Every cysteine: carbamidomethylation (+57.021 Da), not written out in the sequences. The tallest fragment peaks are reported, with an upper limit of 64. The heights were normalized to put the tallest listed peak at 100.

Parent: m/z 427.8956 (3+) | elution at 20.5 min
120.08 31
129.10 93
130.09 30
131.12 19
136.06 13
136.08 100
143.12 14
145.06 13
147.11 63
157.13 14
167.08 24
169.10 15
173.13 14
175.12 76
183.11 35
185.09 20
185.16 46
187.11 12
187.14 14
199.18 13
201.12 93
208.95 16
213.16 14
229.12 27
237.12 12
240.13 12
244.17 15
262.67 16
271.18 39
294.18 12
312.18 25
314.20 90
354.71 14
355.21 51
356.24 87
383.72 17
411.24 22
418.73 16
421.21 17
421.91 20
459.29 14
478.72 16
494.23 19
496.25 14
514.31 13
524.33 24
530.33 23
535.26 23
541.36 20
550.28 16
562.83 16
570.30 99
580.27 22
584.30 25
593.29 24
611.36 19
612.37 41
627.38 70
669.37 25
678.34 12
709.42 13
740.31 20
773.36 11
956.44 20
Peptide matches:
1. VIIDYQTHHR - 0.99
Modifications: none
Backbone bonds with an ion: 7 of 9
Marked peaks:
120.08 31 unknown
129.10 93 unknown
130.09 30 unknown
131.12 19 unknown
136.06 13 unknown
136.08 100 imm Y
143.12 14 unknown
145.06 13 unknown
147.11 63 unknown
157.13 14 unknown
167.08 24 unknown
169.10 15 unknown
173.13 14 unknown
175.12 76 y1
183.11 35 unknown
185.09 20 unknown
185.16 46 a2
187.11 12 unknown
187.14 14 unknown
199.18 13 unknown
201.12 93 unknown
208.95 16 unknown
213.16 14 b2
229.12 27 unknown
237.12 12 unknown
240.13 12 unknown
244.17 15 unknown
262.67 16 unknown
271.18 39 unknown
294.18 12 unknown
312.18 25 y2
314.20 90 unknown
354.71 14 unknown
355.21 51 unknown
356.24 87 unknown
383.72 17 unknown
411.24 22 unknown
418.73 16 unknown
421.21 17 y6^2+
421.91 20 unknown
459.29 14 unknown
478.72 16 y7^2+
494.23 19 unknown
496.25 14 unknown
514.31 13 unknown
524.33 24 unknown
530.33 23 unknown
535.26 23 y8^2+
541.36 20 unknown
550.28 16 y4
562.83 16 unknown
570.30 99 unknown
580.27 22 unknown
584.30 25 unknown
593.29 24 unknown
611.36 19 unknown
612.37 41 unknown
627.38 70 unknown
669.37 25 unknown
678.34 12 y5
709.42 13 unknown
740.31 20 unknown
773.36 11 unknown
956.44 20 y7

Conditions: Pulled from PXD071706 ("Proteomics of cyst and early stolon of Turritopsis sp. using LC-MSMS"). Conditions of this sample: organism: Turritopsis sp; material: cyst; treatment: mechanical injury. Protease used: trypsin. Tandem mass spectra were obtained on LTQ Orbitrap by means of HCD fragmentation.